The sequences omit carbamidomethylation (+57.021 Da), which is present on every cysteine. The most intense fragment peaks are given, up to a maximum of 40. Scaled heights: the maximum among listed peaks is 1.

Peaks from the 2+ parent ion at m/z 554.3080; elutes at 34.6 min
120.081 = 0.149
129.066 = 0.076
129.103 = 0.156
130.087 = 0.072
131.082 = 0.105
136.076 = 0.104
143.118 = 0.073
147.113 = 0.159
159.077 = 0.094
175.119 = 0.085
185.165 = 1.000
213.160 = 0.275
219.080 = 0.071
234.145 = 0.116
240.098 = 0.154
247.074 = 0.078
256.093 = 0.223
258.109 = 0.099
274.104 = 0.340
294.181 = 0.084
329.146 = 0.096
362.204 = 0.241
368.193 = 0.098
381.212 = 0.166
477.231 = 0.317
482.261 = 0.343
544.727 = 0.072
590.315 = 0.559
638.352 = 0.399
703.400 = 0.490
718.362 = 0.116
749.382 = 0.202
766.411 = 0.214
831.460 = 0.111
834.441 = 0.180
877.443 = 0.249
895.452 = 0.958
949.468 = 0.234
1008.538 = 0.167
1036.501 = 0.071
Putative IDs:
1. VIEQGVTSFK (0.99)
Chemical formula: C50H82N12O16 | Calculated monoisotopic mass: 1106.5972 Da | Precursor error: +3.9 ppm | Explained intensity: 55% | Backbone bonds with an ion: 8 of 9 | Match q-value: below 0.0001 | Order not fixed by the main ion series: G5-V6
Peak assignments: 120.081 is imm(F); 129.103 is y1-H2O; 130.087 is y1-NH3; 147.113 is y1; 185.165 is a2; 213.160 is b2; 240.098 is EQ-H2O internal; 258.109 is EQ internal; 294.181 is y2; 381.212 is y3; 482.261 is y4; 638.352 is y6; 749.382 is y7-NH3; 766.411 is y7; 877.443 is y8-H2O; 895.452 is y8; 1008.538 is y9

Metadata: The origin of the sample is Moorella thermoacetica ATCC 39073. Experimental condition: strain: ATCC 39073. Proteolytic enzyme: trypsin. The measurements used Orbitrap Fusion Lumos as the mass spectrometer and HCD for fragmentation.